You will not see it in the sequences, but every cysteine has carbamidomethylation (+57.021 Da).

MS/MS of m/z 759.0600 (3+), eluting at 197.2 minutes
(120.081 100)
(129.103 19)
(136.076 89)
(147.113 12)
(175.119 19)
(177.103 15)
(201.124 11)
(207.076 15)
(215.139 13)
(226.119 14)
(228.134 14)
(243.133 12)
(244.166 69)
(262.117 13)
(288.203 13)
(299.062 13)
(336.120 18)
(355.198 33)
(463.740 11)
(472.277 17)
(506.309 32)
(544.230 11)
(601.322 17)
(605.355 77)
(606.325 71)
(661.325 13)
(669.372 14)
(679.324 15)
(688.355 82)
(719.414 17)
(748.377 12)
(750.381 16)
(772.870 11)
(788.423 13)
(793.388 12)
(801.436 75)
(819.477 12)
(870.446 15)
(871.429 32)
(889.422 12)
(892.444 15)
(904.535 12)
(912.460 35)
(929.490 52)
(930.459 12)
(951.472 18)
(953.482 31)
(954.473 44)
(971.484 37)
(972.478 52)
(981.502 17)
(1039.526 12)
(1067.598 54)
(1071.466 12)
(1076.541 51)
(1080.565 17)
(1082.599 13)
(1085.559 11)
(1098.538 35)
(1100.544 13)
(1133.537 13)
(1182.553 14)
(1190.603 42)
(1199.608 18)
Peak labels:
mz,ion
147.113,y1 +K
244.166,y2 +P
472.277,y4 +VE
601.322,y5 +E
688.355,y6 +S
801.436,y7 +I
929.490,y8 +Q
1190.603,y10 +NF
506.309,b5
669.372,b6 +Y
871.429,b8 +SN[Deamidated]
972.478,b9 +T
1085.559,b10 +L
1199.608,b11 +N
129.103,y1-H2O
355.198,y3-H2O
912.460,y8-NH3
954.473,b9-H2O
201.124,internal IS
215.139,internal TL
228.134,internal LN
262.117,internal NF
120.081,imm. F
136.076,imm. Y
Putative peptide: AALHLYSN[Deamidated]TLNFQISEVEPK, probability 0.98
Modified residues: deamidation on N8
Monoisotopic mass: 2274.1532 Da
Precursor mass error: +2.2 ppm
Backbone bonds with an ion: 13 of 19
Taxon: Homo sapiens
Measured neutral mass: 2274.158 Da
Stretches of unproven order: A1-L5, S7-N8, V17-E18

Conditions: Organism: Homo sapiens. The sample: run type: fraction series; strain: HEK293; material: cells; dose: 250 µg peptide; fraction: 03. Cleavage enzyme: trypsin. The peptide ions were fragmented by HCD.